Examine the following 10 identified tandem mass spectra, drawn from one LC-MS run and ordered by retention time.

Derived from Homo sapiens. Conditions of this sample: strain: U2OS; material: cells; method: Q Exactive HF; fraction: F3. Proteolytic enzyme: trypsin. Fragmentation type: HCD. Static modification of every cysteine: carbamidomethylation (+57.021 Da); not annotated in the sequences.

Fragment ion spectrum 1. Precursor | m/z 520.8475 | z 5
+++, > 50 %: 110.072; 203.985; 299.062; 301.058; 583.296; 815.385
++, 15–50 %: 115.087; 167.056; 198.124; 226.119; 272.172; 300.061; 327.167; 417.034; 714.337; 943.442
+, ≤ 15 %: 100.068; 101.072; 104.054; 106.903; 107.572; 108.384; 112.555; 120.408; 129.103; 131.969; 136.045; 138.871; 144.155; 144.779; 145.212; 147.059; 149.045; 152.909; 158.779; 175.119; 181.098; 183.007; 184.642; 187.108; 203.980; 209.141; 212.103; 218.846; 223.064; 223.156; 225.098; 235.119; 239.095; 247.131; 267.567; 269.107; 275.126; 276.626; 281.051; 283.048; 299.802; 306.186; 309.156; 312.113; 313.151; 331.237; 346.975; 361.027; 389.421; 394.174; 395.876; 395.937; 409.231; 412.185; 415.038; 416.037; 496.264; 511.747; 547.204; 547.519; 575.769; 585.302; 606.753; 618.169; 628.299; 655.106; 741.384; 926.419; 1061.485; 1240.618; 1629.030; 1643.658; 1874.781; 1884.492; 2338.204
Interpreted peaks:
175.119 y1 +R
272.172 y2 +P
409.231 y3 +H
496.264 y4 +S
583.296 y5 +S
714.337 y6 +M
815.385 y7 +T
943.442 y8 +Q
312.113 b2 +[+43.0058]-MH
926.419 y8-NH3
511.747 y9-H2O++
147.059 a1
309.156 internal PQT-H2O
327.167 internal PQT
101.072 imm Q
104.054 imm M
110.072 imm H
Top hit: [+43.0058]-MHPNYGHGHHIHVPQTMSSHPR
Estimated probability: 90%
Runners-up: none in contention
From protein: E3 ubiquitin-protein ligase Arkadia (RNF111, Q6ZNA4)

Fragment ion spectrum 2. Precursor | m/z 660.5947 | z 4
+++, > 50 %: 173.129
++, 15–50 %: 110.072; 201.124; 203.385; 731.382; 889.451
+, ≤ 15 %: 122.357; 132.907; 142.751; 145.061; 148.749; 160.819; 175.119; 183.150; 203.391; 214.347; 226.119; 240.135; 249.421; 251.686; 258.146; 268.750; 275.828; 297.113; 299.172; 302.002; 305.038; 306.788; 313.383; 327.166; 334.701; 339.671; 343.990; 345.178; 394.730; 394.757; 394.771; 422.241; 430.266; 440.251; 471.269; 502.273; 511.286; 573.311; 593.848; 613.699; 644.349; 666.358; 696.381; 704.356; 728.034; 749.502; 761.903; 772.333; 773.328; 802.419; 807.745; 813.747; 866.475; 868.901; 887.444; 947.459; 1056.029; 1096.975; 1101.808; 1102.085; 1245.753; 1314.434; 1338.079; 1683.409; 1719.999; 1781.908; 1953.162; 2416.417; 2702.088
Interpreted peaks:
175.119 y1 +R
502.273 y5
573.311 y6 +A
644.349 y7 +A
731.382 y8 +S
802.419 y9 +A
889.451 y10 +S
887.444 y19++
1056.029 y22++ +SLH
704.356 y22+++
728.034 y23+++ +A
813.747 y26+++ +GSL
201.124 b2 +SL
258.146 b3 +G
345.178 b4 +S
866.475 b9
947.459 y20-NH3++
240.135 b3-H2O
327.166 b4-H2O
440.251 b5-H2O
511.286 b6-H2O
173.129 a2
145.061 internal GS
110.072 imm H
Top hit: SLGSLASLHPRPGEGPGHSASAAGAQAR
Estimated probability: 90%
Runners-up: none in contention
From protein: Zinc finger protein 219 (ZNF219, Q9P2Y4)

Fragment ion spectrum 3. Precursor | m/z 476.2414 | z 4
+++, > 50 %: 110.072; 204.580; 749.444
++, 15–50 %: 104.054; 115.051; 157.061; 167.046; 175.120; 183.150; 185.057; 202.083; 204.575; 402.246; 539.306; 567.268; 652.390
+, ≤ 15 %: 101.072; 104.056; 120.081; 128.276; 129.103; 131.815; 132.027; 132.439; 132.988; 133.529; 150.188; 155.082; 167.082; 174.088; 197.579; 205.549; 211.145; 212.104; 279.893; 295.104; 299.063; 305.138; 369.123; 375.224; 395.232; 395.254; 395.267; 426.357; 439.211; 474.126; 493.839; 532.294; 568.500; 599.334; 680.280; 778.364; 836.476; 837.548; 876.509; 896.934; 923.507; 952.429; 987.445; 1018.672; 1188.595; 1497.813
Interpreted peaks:
175.120 y1 +R
402.246 y3 +LN
539.306 y4 +H
652.390 y5 +I
749.444 y6 +P
375.224 y6++
836.476 y7 +S
923.507 y8 +S
202.083 b2 +SN
185.057 b2-NH3
680.280 b7-NH3
174.088 a2
155.082 internal PG
183.150 internal PI-CO
211.145 internal PI
212.104 internal NP
439.211 internal PGFH
567.268 internal PGFHGA
110.072 imm H
120.081 imm F
Top hit: SNPGFHGAPNSSPIHLNR
Estimated probability: 90%
Runners-up: none in contention
From protein: Methyl-CpG-binding domain protein 5 (MBD5, Q9P267)

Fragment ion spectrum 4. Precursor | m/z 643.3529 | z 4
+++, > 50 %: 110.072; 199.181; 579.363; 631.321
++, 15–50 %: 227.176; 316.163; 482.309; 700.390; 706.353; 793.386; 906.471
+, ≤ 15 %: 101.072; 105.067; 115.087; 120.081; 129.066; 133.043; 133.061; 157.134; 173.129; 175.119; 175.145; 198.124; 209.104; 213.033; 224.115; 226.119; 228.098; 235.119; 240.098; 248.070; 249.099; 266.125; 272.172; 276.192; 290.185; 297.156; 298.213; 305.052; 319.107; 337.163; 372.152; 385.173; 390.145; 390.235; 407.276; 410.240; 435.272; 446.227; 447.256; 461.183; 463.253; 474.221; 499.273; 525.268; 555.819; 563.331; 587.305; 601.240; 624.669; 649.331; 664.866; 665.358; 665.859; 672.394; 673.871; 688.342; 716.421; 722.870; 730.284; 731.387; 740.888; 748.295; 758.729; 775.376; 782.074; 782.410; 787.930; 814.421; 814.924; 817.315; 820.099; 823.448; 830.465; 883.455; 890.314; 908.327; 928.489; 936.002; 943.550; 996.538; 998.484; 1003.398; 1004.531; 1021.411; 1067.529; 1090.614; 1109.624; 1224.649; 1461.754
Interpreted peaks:
175.119 y1 +R
272.172 y2 +P
482.309 y4 +PI
579.363 y5 +P
290.185 y5++
716.421 y6 +H
830.465 y7 +N
943.550 y8 +L
1090.614 y9 +F
673.871 y11++ +QQ
1461.754 y12 +N[+0.9840]
731.387 y12++
787.930 y13++ +I
823.448 y14++ +A
936.002 y16++ +PQ
1004.531 y17++ +H
782.074 y20+++ +AHQ
227.176 b2 +LL
298.213 b3 +A
435.272 b4 +H
563.331 b5 +Q
700.390 b6 +H
463.253 b8++ +PQ
996.538 b9 +A
1109.624 b10 +I
1224.649 b11 +N[+0.9840]
740.888 b13++ +QQ
814.421 b14++ +F
665.358 y11-NH3++
722.870 y12-NH3++
199.181 a2
407.276 a4
672.394 a6
198.124 internal PQ-CO
209.104 internal AH
226.119 internal PQ
235.119 internal HP
266.125 internal HQ
297.156 internal PQA
337.163 internal AHQ
372.152 internal N[+0.9840]QQ
410.240 internal PQAI
474.221 internal AHQH
525.268 internal PQAIN[+0.9840]
101.072 imm Q
110.072 imm H
120.081 imm F
782.410 y20+++ 13C
Top hit: LLAHQHPQAIN[+0.9840]QQFLNHPPIPR
Estimated probability: 98%
Runners-up: none in contention
From protein: DNA-binding protein SATB2 (SATB2, Q9UPW6)

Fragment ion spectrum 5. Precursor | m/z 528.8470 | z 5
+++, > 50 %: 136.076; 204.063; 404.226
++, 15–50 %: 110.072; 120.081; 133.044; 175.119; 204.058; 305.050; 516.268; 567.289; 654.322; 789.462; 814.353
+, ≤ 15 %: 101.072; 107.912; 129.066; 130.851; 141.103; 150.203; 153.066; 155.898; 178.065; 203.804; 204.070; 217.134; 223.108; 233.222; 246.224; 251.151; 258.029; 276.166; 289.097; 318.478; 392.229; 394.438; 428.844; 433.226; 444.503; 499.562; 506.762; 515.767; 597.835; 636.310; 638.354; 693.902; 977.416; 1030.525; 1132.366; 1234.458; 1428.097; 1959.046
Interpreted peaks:
175.119 y1 +R
276.166 y2 +T
404.226 y4 +GA
567.289 y5 +Y
654.322 y6 +S
814.353 y7 +C
977.416 y8 +Y
251.151 b2 +HL
638.354 b5 +HIH
1030.525 b9
515.767 b9++
636.310 y6-H2O
433.226 b8-H2O++
506.762 b9-H2O++
129.066 internal GA
289.097 internal CQ
101.072 imm Q
110.072 imm H
120.081 imm F
133.044 imm C(cam)
136.076 imm Y
Top hit: HLHIHSGTFPFTCQYCSYGATR
Estimated probability: 90%
Runners-up: none in contention
From protein: Zinc finger protein 518A (ZNF518A, Q6AHZ1)

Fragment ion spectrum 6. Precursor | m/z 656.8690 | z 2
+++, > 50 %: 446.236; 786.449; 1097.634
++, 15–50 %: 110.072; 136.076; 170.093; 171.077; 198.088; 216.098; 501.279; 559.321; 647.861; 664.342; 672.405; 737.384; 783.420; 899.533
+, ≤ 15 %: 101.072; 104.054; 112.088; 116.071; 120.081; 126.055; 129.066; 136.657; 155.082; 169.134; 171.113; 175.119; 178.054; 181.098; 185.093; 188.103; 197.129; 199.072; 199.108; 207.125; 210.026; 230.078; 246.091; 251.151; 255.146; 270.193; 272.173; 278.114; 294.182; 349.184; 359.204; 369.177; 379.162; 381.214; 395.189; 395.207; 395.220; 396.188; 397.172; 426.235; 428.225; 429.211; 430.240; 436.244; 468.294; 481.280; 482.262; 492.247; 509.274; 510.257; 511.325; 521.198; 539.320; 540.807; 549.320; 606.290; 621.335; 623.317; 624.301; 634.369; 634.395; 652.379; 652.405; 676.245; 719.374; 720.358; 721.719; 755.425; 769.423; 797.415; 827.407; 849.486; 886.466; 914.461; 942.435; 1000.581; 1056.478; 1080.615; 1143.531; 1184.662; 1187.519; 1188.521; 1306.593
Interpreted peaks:
175.119 y1 +R
349.184 y3 +SS
446.236 y4 +P
559.321 y5 +L
672.405 y6 +L
786.449 y7 +N
899.533 y8 +L
1000.581 y9 +T
1097.634 y10 +P
549.320 y10++
1184.662 y11 +S
216.098 b2 +QS
428.225 y4-H2O
429.211 y4-NH3
769.423 y7-NH3
1080.615 y10-NH3
540.807 y10-NH3++
198.088 b2-H2O
199.072 b2-NH3
396.188 b4-H2O
397.172 b4-NH3
509.274 b5-H2O
510.257 b5-NH3
623.317 b6-H2O
624.301 b6-NH3
737.384 b7-NH3
849.486 b8-H2O
101.072 a1
188.103 a2
647.861 prec-H2O++
171.113 internal PT-CO
181.098 internal PT-H2O
185.093 internal SP
199.108 internal PT
426.235 internal PTLN
539.320 internal PTLNL
652.405 internal PTLNLL
112.088 imm R-NH3
Top hit: QSPTLNLLPSSR
Estimated probability: 99%
Runners-up: none in contention
From protein: Ubinuclein-2 (UBN2, Q6ZU65)
Probably mixed in: RLPTPSMMNDYYAASPR (3+, m/z 657.32): b2 270.193, y2 272.173, y3 359.204, y4 430.240, b4 468.294, y5 501.279, b6 652.379, y6 664.342, b7 783.420, y7 827.407, b8 914.461, y8 942.435, y9 1056.478, b10 1143.531, y10 1187.519, b11 1306.593

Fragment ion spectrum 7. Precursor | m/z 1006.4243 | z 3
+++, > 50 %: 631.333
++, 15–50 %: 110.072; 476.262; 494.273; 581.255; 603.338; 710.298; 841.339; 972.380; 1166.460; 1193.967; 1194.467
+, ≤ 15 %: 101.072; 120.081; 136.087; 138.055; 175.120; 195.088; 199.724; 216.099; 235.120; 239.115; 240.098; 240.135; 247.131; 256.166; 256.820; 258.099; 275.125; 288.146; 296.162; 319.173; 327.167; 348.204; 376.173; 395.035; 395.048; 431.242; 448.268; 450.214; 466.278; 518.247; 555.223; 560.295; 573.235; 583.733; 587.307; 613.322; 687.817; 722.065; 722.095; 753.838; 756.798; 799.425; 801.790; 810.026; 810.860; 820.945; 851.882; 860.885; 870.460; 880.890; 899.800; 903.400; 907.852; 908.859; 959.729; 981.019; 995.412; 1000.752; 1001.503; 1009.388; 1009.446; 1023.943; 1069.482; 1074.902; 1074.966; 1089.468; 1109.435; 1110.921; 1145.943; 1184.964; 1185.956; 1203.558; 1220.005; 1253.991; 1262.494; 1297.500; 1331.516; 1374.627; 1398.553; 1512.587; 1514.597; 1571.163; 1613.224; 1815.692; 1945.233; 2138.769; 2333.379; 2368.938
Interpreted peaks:
175.120 y1 +R
319.173 y3 +GS
450.214 y4 +M
581.255 y5 +M
710.298 y6 +E
841.339 y7 +M
972.380 y8 +M
1109.435 y9 +H
555.223 y9++
1166.460 y10 +G
583.733 y10++
1297.500 y11 +M
1398.553 y12 +T
1512.587 y13 +N
756.798 y13++
907.852 y16++ +GNM
1193.967 y22++
1262.494 y23++ +H
256.166 b3 +AAL
494.273 b5 +TH
631.333 b6 +H
799.425 b8 +PA
870.460 b9 +A
1001.503 b10 +M
1203.558 b12 +SN[+0.9840]
1374.627 b14 +GN
687.817 b14++
860.885 b17++ +MNT
1184.964 y22-H2O++
1253.991 y23-NH3++
476.262 b5-H2O
613.322 b6-H2O
851.882 b17-H2O++
466.278 a5
603.338 a6
1000.752 prec-NH3+++
195.088 internal GH
216.099 internal NT
235.120 internal HP
239.115 internal TH
240.135 internal PAA
247.131 internal HH-CO
275.125 internal HH
376.173 internal THH
573.235 internal PAAMSN[+0.9840]
110.072 imm H
1194.467 y22++ 13C
Top hit: AALTHHPAAMSN[+0.9840]GNMNTMGHMMEMMGSR
Estimated probability: 99%
Runners-up: none in contention
From protein: Cyclic AMP-responsive element-binding protein 5 (CREB5, Q02930)

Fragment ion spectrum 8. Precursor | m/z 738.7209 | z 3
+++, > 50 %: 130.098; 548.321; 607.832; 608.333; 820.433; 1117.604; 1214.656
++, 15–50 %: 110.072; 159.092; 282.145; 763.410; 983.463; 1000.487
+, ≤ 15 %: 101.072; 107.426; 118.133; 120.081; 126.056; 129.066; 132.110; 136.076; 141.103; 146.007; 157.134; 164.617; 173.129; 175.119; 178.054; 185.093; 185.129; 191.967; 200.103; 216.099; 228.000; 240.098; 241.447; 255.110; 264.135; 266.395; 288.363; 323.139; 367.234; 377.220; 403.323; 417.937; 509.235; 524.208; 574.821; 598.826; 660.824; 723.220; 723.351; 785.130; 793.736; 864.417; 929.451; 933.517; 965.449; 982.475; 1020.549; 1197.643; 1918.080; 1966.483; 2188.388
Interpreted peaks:
175.119 y1 +R
548.321 y4 +PLY
763.410 y6 +SQ
820.433 y7 +G
933.517 y8 +L
1020.549 y9 +S
1117.604 y10 +P
1214.656 y11 +P
607.832 y11++
929.451 b9
1000.487 b10 +A
598.826 y11-H2O++
982.475 b10-H2O
983.463 b10-NH3
129.066 internal GA
185.093 internal PS
200.103 internal GAA
216.099 internal NT
264.135 internal PPS-H2O
282.145 internal PPS
101.072 imm Q
136.076 imm Y
159.092 imm W
608.333 y11++ 13C
Top hit: LNTTNAWGAAPPSLGSQPLYR
Estimated probability: 90%
Runners-up: none in contention
From protein: Probable E3 ubiquitin-protein ligase DTX2 (DTX2, Q86UW9)

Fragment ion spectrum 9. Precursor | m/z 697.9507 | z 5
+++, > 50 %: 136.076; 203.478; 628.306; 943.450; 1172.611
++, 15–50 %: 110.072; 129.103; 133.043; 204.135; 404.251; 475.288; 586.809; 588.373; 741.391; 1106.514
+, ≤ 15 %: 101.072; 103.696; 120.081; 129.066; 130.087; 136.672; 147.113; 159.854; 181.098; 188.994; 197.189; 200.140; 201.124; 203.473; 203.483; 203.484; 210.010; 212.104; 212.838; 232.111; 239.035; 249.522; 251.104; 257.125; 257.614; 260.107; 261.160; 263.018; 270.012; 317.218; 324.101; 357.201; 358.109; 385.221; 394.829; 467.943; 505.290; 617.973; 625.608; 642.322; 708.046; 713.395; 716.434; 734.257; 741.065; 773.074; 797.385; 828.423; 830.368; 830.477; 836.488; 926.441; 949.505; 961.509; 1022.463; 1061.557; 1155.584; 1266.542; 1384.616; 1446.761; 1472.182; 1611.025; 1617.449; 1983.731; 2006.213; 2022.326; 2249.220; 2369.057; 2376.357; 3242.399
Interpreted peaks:
147.113 y1 +K
204.135 y2 +G
317.218 y3 +L
404.251 y4 +S
475.288 y5 +A
588.373 y6 +L
716.434 y7 +Q
830.477 y8 +N
961.509 y9 +M
1172.611 y11 +PN
586.809 y11++
385.221 b3 +VER
628.306 b5 +EN
741.391 b6 +L
828.423 b7 +S
943.450 b8 +D
1106.514 b9 +Y
1266.542 b10 +C
129.103 y1-H2O
130.087 y1-NH3
1155.584 y11-NH3
201.124 a2
713.395 a6
212.104 internal PN
232.111 internal CV-CO
260.107 internal CV
324.101 internal YC
101.072 imm Q
110.072 imm H
133.043 imm C(cam)
136.076 imm Y
Top hit: VERENLSDYCVLGQRPM[+15.9949]HLPNMNQLASLGK
Estimated probability: 99%
Runners-up: none in contention
From protein: DNA-binding protein SATB2 (SATB2, Q9UPW6)

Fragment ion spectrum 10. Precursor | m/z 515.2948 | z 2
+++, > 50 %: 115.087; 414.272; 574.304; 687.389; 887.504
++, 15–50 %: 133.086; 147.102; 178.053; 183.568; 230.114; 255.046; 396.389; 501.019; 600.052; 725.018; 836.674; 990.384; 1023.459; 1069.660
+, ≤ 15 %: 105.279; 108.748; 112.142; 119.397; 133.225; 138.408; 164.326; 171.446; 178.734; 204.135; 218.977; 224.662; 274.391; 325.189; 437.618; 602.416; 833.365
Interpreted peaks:
204.135 y2 +GK
414.272 y4 +PL
574.304 y5 +C
687.389 y6 +L
887.504 y8 +SL
230.114 b2 +[+43.0058]-VS
325.189 b3-H2O
115.087 a1
Top hit: [+43.0058]-VSLLCPLGK
Estimated probability: 99%
Runners-up: none in contention
From protein: E3 SUMO-protein ligase PIAS1 (PIAS1, O75925)